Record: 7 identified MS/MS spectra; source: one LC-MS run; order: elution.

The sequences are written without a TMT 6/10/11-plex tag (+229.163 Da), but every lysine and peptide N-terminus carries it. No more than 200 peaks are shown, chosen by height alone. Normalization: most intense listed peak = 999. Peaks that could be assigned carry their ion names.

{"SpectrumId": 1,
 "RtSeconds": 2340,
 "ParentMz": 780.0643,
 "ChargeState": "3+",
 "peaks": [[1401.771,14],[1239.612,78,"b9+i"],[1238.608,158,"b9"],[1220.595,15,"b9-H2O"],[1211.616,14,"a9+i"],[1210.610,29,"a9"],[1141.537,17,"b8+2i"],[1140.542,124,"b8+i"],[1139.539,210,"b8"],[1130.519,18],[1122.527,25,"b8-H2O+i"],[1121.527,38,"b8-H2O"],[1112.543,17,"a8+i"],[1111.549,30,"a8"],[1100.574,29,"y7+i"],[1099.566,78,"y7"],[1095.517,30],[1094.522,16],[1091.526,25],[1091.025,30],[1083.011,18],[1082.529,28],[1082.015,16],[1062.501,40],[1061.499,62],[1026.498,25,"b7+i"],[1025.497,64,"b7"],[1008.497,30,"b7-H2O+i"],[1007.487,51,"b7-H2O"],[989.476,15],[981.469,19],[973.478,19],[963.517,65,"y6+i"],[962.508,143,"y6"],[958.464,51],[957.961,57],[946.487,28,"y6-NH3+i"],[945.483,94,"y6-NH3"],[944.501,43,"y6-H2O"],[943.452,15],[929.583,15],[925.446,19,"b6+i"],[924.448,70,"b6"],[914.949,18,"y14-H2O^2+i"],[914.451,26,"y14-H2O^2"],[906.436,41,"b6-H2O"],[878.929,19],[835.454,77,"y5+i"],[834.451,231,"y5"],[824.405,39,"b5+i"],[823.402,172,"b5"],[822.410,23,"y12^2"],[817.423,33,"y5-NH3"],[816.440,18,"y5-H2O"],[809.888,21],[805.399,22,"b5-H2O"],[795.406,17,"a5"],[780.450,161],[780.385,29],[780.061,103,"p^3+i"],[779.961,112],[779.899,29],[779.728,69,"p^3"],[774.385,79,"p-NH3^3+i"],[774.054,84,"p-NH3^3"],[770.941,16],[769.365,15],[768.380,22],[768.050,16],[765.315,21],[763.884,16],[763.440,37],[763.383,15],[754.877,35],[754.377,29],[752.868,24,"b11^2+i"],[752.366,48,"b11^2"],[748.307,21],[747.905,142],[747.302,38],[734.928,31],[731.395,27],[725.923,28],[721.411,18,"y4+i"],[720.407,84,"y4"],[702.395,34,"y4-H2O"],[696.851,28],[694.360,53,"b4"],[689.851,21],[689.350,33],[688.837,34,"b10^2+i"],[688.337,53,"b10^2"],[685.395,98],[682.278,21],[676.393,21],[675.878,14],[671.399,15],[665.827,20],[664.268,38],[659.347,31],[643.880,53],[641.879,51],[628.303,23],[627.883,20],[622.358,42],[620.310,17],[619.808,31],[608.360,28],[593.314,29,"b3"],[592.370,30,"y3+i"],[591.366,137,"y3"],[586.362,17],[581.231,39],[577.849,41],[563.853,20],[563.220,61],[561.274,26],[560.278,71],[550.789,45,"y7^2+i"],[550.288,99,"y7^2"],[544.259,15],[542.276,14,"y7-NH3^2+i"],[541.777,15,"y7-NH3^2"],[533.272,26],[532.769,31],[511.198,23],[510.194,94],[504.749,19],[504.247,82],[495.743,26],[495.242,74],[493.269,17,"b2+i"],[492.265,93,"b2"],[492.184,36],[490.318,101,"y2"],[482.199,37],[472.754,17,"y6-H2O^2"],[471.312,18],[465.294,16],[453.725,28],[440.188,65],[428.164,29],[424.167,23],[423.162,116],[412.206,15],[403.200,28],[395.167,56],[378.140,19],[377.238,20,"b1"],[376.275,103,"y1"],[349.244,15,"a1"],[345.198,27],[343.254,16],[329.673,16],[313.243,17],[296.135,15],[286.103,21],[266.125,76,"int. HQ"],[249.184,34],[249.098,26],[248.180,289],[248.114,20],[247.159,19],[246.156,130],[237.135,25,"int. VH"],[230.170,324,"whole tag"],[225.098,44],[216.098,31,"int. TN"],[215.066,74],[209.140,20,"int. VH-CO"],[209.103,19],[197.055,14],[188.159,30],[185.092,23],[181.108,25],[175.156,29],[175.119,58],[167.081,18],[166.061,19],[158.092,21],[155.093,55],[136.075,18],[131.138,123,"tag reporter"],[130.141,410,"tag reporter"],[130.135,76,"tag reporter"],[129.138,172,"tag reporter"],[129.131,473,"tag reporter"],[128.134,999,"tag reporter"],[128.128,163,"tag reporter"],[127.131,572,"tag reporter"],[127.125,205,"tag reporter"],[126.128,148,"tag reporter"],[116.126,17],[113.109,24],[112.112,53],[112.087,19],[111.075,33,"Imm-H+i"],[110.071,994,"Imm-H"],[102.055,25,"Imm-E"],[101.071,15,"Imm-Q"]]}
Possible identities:
- FDTTETTNVHQNETNK with an M+1 precursor, 0.99
Protein match: Uncharacterized protein (PF3D7_0704300, A0A143ZVW7)
Protein positions: 1822-1837
Species: Plasmodium falciparum
Measured neutral mass: 2337.171 Da (M+1 peak)
Order taken from the database: none

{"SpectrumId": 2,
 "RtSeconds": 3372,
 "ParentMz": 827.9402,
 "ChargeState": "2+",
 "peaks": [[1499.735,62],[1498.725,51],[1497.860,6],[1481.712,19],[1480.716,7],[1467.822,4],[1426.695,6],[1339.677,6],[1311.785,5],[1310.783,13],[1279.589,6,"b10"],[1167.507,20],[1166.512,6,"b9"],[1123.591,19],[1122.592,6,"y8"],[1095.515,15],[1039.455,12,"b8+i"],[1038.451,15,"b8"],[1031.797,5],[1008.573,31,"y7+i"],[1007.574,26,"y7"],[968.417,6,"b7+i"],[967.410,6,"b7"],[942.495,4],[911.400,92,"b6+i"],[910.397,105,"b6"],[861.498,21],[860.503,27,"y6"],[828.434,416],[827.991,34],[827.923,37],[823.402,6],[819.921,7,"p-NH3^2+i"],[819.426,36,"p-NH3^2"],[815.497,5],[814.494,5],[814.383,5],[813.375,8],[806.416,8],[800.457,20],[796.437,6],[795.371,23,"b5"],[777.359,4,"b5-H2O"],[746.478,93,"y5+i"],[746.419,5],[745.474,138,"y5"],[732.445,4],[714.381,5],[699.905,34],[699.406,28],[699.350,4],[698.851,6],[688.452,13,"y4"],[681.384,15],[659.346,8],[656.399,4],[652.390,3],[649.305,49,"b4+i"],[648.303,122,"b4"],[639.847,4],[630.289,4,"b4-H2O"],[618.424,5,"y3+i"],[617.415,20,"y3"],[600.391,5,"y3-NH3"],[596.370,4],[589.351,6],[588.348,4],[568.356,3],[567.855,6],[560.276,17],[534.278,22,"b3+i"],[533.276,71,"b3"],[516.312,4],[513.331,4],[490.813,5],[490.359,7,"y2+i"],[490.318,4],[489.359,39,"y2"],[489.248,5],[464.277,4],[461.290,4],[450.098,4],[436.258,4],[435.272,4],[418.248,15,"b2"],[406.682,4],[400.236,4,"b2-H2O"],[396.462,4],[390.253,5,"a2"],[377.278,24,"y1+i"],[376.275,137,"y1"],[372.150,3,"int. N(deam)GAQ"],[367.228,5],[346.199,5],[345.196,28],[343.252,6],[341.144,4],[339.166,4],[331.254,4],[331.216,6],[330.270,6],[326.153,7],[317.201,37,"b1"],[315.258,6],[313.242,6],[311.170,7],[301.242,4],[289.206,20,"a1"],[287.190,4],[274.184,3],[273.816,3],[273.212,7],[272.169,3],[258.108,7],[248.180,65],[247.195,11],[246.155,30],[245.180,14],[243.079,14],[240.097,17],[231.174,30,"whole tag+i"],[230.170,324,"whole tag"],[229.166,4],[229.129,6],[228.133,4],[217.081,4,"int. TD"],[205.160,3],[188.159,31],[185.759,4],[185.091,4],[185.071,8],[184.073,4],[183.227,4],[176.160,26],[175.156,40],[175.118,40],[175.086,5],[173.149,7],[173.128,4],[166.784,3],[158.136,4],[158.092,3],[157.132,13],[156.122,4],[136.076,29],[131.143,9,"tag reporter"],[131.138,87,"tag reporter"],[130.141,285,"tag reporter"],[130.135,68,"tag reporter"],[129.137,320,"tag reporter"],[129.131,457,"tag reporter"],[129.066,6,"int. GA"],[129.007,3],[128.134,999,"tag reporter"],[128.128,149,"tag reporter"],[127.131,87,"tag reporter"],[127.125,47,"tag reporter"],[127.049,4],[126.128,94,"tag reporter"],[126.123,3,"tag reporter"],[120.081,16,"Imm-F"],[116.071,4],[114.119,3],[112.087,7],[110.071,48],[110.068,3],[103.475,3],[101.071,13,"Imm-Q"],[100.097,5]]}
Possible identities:
- STDDFN(deam)GAQLK, 0.99
Protein match: 26S protease regulatory subunit 6A, putative (PF3D7_1130400, Q8II60)
Protein positions: 387-397
Species: Plasmodium falciparum
Measured neutral mass: 1653.866 Da
Order taken from the database: none

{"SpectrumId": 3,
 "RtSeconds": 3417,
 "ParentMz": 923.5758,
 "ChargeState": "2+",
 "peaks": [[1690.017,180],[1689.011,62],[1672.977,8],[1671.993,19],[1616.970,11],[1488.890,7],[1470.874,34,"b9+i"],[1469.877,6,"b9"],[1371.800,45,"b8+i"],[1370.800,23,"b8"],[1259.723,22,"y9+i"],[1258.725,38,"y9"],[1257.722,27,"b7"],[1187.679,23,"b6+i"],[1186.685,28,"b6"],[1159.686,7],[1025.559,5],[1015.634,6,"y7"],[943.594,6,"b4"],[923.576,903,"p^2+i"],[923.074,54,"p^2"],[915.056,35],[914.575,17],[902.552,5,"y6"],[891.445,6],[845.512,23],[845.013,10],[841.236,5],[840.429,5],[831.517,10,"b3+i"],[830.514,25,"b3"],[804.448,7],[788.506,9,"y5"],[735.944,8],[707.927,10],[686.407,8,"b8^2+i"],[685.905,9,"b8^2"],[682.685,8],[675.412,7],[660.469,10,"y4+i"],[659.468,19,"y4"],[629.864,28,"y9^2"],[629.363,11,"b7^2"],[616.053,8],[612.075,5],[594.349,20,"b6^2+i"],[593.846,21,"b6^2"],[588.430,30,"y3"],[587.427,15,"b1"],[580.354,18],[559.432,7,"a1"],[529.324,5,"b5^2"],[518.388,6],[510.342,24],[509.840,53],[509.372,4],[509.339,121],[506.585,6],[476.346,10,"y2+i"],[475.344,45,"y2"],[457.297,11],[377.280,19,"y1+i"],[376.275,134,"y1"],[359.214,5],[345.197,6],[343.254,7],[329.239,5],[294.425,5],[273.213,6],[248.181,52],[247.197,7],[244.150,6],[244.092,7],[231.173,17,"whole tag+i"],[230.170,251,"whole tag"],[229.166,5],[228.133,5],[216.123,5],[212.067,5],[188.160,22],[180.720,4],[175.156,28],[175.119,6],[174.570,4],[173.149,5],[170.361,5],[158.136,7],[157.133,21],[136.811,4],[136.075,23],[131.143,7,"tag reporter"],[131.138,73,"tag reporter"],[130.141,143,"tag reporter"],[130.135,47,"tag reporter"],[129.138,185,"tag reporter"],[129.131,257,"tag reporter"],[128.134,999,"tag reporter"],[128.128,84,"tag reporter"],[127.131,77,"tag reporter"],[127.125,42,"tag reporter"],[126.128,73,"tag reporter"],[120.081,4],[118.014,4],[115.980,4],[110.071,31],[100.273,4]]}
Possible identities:
- KNEINEAIVK with an M+1 precursor, 0.99
Protein match: Peptidyl-prolyl cis-trans isomerase FKBP35 (FKBP35, Q8I4V8)
Protein positions: 157-166
Species: Plasmodium falciparum
Measured neutral mass: 1845.137 Da (M+1 peak)
Order taken from the database: N2-E3

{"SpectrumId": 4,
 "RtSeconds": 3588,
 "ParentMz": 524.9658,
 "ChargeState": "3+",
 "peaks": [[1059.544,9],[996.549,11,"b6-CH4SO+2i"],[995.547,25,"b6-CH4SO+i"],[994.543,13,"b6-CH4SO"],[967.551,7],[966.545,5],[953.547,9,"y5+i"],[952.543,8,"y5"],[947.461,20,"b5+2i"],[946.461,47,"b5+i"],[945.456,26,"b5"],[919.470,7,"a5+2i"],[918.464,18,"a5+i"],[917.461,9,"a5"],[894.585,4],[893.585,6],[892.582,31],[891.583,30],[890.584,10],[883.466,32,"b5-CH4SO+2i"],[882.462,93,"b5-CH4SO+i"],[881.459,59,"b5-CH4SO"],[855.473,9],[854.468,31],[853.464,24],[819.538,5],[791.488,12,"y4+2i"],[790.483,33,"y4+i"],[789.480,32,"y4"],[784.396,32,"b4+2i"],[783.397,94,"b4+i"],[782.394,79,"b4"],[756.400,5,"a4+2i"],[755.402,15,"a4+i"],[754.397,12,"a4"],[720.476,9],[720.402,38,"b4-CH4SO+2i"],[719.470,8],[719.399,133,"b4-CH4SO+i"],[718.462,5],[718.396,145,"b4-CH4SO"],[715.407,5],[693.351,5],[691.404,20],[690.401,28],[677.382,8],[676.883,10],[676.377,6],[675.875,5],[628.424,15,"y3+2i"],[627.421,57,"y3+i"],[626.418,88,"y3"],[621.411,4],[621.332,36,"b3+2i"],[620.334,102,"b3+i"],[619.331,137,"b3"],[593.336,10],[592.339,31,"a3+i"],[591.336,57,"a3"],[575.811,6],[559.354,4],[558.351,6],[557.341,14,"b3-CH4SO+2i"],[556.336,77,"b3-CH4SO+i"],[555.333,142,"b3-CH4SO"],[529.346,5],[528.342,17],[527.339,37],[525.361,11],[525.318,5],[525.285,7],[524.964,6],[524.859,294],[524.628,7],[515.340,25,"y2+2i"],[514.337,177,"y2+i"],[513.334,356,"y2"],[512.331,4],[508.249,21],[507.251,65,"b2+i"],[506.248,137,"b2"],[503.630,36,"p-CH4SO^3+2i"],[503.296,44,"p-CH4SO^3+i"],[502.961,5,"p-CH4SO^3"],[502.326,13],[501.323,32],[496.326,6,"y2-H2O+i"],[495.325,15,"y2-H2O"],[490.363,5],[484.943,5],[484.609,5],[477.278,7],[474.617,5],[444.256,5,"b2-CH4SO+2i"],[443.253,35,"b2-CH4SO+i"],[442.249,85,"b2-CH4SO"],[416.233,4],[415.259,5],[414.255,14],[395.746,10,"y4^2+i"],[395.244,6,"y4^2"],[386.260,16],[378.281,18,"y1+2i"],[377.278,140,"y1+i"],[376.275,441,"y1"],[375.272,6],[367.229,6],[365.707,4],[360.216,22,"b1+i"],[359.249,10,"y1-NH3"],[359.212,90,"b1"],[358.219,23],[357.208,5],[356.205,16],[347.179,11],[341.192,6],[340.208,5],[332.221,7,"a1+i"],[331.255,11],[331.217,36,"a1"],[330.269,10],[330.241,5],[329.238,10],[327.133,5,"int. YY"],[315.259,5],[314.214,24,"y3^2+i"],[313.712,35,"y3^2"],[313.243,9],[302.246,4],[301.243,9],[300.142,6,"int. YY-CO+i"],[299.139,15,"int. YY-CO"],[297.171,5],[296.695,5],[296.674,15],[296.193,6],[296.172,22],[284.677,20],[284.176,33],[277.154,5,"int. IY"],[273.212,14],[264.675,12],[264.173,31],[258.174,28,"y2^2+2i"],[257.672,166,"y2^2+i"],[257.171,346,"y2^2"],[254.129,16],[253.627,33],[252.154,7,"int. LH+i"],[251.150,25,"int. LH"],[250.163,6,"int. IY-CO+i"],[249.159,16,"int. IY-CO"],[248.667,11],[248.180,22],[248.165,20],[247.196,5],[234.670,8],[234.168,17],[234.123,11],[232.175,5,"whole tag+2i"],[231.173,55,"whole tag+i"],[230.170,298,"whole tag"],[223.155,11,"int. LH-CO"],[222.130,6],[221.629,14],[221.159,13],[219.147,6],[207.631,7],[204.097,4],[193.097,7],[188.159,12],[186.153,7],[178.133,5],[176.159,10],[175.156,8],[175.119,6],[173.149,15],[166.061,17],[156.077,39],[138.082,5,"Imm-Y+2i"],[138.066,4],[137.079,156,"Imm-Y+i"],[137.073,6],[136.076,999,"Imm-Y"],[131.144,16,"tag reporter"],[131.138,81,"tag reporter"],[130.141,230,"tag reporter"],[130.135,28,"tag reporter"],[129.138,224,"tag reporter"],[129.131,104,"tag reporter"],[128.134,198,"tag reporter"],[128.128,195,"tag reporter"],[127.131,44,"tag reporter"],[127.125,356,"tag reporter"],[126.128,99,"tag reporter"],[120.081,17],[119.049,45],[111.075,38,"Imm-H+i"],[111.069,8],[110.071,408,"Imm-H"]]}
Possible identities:
- EM(ox)IYYLHK with an M+2 precursor, 0.99
Protein match: Merozoite surface protein 1 (MSP1, Q8I0U8)
Protein positions: 883-890
Species: Plasmodium falciparum
Measured neutral mass: 1571.876 Da (M+2 peak)
Order taken from the database: none

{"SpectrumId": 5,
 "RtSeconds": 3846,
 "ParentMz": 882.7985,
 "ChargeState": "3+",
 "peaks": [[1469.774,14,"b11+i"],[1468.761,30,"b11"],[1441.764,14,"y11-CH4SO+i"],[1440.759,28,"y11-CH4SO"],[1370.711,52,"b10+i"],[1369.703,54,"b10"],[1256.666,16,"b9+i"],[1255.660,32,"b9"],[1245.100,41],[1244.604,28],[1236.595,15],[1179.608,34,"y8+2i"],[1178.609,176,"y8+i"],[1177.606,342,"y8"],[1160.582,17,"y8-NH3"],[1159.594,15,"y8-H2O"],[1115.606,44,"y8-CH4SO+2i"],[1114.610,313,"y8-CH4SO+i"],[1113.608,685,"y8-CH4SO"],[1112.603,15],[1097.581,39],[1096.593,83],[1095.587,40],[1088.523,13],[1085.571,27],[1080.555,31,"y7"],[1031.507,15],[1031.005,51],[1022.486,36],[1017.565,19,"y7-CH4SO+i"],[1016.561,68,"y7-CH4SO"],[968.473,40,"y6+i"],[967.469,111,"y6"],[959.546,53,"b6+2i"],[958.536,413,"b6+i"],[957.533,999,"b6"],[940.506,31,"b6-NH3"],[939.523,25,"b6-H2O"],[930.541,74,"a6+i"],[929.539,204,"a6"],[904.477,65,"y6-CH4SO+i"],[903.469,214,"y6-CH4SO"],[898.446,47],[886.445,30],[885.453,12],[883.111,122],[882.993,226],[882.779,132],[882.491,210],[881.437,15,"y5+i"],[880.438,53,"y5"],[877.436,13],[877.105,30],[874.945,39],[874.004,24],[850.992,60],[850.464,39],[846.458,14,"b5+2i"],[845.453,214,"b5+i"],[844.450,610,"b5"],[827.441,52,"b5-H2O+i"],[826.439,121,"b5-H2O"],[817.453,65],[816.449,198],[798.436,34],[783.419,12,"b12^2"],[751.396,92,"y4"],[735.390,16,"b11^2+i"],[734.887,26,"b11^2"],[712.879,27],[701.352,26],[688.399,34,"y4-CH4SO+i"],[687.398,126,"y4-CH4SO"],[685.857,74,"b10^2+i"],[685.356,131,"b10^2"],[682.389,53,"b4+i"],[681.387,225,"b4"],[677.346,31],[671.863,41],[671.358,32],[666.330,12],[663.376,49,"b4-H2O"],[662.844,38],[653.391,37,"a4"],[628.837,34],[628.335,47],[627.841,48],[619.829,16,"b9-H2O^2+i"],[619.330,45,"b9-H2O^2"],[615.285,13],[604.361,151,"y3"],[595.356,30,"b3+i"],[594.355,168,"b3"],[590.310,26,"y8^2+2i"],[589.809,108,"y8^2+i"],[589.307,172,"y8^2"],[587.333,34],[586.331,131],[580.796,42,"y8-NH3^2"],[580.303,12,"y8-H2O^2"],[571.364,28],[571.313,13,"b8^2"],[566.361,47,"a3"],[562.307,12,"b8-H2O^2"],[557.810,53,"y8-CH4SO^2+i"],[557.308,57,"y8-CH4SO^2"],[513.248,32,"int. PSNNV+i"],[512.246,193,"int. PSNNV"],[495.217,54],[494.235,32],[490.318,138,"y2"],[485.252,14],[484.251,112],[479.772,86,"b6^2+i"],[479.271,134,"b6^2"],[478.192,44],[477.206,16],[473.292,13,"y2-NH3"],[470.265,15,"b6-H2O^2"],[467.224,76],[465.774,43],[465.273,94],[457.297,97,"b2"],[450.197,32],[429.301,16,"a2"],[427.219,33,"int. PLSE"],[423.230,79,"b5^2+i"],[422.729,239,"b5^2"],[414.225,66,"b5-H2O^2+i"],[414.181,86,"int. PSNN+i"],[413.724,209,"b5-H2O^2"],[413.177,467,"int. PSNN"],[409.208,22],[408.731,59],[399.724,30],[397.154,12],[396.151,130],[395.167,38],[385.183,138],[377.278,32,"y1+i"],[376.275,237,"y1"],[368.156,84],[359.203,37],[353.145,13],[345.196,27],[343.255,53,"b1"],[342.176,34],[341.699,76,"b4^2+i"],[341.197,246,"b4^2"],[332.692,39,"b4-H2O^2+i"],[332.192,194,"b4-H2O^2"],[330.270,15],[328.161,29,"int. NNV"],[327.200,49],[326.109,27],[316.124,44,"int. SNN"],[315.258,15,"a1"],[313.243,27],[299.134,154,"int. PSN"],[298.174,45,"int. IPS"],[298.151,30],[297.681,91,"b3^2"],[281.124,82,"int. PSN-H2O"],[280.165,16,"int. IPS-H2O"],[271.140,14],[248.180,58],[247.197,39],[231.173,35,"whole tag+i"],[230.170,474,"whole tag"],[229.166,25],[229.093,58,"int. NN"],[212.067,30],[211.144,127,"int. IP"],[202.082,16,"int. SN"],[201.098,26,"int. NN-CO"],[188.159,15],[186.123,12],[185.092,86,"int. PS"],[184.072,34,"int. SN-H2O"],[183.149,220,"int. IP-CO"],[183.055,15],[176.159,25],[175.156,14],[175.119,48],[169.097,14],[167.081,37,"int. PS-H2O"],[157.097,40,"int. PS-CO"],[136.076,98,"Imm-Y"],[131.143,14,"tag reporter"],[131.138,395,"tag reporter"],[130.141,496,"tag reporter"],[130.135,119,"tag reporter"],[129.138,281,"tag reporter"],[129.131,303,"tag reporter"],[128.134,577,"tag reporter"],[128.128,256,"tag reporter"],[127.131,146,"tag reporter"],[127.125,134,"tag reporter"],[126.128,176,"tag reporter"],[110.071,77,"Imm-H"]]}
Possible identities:
- LNHSYIPSNNVPLSEM(ox)NNK with an M+1 precursor, 0.99
Protein match: Vesicle-associated membrane protein, putative (PF3D7_1439800, Q8IL71)
Protein positions: 126-144
Species: Plasmodium falciparum
Measured neutral mass: 2645.374 Da (M+1 peak)
Order taken from the database: P7-S8

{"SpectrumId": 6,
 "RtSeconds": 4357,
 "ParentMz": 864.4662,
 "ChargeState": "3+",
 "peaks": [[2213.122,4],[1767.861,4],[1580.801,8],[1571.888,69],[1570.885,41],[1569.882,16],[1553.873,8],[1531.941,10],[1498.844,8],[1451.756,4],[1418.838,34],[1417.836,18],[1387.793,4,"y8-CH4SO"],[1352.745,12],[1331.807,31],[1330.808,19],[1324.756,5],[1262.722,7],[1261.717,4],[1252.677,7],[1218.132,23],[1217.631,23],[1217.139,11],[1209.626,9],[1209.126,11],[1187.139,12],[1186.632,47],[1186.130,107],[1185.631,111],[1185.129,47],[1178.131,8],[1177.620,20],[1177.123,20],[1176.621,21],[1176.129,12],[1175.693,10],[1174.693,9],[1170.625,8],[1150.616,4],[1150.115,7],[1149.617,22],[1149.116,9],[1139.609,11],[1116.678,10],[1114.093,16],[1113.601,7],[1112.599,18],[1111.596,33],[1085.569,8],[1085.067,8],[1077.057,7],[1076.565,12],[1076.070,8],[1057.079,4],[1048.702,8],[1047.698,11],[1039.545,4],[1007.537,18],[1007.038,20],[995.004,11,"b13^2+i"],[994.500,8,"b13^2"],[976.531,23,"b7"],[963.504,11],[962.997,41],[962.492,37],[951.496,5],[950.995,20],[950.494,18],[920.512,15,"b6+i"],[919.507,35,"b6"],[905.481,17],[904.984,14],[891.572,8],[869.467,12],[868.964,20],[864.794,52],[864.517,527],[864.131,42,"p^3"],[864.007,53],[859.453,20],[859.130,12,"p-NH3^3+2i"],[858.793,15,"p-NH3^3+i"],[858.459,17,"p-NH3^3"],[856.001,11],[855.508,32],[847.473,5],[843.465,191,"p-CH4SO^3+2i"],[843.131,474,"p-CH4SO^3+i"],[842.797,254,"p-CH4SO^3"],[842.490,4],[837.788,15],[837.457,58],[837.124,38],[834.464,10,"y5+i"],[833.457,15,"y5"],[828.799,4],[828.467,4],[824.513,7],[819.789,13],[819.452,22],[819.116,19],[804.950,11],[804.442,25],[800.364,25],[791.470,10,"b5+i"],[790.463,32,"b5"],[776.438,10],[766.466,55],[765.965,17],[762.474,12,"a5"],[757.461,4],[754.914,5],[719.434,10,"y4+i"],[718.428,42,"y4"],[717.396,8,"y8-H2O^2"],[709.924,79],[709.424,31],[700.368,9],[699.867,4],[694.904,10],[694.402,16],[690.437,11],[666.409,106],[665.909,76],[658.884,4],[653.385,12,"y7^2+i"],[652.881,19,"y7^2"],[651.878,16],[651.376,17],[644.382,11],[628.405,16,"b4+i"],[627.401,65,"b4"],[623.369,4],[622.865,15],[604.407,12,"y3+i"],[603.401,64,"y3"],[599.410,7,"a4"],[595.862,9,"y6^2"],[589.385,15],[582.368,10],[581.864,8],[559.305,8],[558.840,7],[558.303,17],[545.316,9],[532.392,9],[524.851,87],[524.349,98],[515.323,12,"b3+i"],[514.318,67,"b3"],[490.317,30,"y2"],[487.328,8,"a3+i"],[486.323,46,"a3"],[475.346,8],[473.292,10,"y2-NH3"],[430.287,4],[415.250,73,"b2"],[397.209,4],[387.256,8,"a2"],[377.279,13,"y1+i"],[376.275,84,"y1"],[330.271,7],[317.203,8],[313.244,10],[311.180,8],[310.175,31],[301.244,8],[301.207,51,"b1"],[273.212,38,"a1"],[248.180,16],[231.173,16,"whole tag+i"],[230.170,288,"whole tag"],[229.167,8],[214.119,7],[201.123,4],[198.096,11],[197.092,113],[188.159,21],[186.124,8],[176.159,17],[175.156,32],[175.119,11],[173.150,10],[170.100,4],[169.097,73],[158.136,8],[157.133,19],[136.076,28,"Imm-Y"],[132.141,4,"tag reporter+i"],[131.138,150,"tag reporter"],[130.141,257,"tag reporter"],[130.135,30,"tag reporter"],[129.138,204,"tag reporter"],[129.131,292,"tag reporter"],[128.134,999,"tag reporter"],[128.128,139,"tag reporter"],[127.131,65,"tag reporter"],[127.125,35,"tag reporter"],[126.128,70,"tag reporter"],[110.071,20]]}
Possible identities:
- ANVLYEGYM(ox)NKDDINK with an M+1 precursor, 0.99
Protein match: AP2 domain transcription factor, putative (PF3D7_0613800, C6KSY0)
Protein positions: 1696-1711
Species: Plasmodium falciparum
Measured neutral mass: 2590.377 Da (M+1 peak)
Order taken from the database: Y8-M9

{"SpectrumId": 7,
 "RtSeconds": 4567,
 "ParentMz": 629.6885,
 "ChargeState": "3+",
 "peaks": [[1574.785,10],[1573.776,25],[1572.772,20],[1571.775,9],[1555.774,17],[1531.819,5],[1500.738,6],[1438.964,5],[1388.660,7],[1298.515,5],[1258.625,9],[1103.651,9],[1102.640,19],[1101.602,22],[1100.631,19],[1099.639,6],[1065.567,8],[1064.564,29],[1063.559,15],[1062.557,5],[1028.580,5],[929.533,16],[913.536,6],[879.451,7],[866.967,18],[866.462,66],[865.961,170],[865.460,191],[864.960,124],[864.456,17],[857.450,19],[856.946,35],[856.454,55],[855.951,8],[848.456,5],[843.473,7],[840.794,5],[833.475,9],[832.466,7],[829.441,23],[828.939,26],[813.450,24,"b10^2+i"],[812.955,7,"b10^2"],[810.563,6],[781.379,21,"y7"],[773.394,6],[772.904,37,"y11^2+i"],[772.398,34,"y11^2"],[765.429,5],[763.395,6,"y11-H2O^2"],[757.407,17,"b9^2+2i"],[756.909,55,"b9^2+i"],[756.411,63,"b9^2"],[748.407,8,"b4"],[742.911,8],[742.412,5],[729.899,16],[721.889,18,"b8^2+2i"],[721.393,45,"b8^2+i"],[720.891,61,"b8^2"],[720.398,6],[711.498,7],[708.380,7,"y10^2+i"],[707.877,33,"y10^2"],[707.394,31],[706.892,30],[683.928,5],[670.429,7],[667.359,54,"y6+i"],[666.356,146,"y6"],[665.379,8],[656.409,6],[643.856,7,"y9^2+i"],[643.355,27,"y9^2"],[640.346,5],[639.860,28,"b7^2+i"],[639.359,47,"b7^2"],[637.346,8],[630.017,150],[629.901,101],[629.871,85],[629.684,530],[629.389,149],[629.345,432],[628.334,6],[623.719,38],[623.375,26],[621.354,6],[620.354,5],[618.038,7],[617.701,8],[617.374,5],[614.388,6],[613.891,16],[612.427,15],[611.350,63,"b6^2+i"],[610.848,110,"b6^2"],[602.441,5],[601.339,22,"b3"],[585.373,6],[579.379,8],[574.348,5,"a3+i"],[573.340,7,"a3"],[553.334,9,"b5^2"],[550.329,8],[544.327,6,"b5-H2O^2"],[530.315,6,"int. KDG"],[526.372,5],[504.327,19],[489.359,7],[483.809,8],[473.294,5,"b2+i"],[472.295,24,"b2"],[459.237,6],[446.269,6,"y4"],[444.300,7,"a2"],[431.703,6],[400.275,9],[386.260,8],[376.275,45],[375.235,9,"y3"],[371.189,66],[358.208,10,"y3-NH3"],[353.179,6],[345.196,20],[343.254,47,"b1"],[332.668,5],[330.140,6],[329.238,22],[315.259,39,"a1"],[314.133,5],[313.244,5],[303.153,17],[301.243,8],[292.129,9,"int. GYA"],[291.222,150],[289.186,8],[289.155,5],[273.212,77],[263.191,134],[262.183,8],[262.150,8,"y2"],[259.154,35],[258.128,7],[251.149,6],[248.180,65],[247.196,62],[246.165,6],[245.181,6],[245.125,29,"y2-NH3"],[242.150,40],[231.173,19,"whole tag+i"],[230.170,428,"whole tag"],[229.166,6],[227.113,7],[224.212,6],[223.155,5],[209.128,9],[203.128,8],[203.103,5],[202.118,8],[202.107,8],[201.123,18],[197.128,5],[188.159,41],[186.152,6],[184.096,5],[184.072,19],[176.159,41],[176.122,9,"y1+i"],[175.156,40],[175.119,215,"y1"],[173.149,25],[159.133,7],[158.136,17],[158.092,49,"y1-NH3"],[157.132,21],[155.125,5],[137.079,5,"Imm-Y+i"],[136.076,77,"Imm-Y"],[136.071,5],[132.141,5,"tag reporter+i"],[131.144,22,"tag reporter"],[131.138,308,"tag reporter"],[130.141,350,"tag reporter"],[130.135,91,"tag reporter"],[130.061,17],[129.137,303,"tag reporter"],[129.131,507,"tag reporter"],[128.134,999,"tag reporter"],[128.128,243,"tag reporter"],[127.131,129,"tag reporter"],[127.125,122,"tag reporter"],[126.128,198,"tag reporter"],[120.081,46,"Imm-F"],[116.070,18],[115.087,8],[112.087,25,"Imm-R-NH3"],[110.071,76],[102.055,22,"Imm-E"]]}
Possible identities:
- IEEFKDGYALSR with an M+1 precursor, 0.99
Protein match: ethanolamine kinase (PF3D7_1124600, Q8IIB7)
Protein positions: 178-189
Species: Plasmodium falciparum
Measured neutral mass: 1886.044 Da (M+1 peak)
Order taken from the database: none

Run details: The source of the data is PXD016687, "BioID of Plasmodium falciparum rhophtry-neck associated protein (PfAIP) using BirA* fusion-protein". Sample from Plasmodium falciparum. Proteolysis: trypsin.